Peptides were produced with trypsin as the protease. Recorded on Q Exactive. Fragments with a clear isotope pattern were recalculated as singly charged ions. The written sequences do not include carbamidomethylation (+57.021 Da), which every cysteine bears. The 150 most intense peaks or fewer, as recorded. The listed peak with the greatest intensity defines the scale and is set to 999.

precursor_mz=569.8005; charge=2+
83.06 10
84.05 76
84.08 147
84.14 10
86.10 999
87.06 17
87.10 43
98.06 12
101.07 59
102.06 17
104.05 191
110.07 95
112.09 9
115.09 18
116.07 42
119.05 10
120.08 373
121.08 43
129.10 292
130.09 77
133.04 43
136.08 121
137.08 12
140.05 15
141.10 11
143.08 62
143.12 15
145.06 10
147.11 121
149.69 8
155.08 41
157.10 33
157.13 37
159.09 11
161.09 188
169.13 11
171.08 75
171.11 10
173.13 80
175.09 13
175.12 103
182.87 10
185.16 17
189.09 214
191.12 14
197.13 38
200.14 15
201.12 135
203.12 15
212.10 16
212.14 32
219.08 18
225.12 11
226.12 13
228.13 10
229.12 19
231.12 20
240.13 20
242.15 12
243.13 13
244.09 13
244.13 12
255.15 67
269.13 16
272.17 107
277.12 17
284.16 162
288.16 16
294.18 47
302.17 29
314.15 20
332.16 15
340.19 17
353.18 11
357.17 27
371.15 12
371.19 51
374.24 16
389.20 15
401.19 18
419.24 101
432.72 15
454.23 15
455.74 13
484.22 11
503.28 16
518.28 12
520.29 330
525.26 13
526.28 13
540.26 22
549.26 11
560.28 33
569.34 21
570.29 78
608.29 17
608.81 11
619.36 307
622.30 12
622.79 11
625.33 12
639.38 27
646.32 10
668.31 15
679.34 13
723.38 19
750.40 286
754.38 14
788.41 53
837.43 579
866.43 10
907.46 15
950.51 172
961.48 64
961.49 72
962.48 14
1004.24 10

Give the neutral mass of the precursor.
Take the m/z, subtract 1.00728, multiply what remains by 2, and you get 1137.586 Da.

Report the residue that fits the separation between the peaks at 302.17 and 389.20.
They sit 87.03 apart, and that matches serine (S) (residue mass 87.03).

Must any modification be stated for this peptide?
No, none to report.

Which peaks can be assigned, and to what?
86.10 imm. L/I, 837.43 y7, 120.08 imm. F, 520.29 y4, 619.36 y5, 750.40 y6, 189.09 b2, 104.05 imm. M, 161.09 a2, 950.51 y8, 284.16 b3-H2O, 201.12 internal-SL, 272.17 y2, 175.12 y1, 419.24 y3, 173.13 internal-SL-CO, 171.08 b2-H2O, 255.15 y2-NH3, 371.19 b4-H2O, 87.10 imm. L/I isotope, 121.08 imm. F isotope, 302.17 b3, 231.12 internal-MV, 314.15 internal-LSM-H2O, 219.08 internal-SM, 288.16 internal-SLS, 389.20 b4, 332.16 internal-LSM, 203.12 internal-MV-CO, 112.09 imm. R-NH3

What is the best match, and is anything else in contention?
1. TSLSMVTFPR: near certain, 99%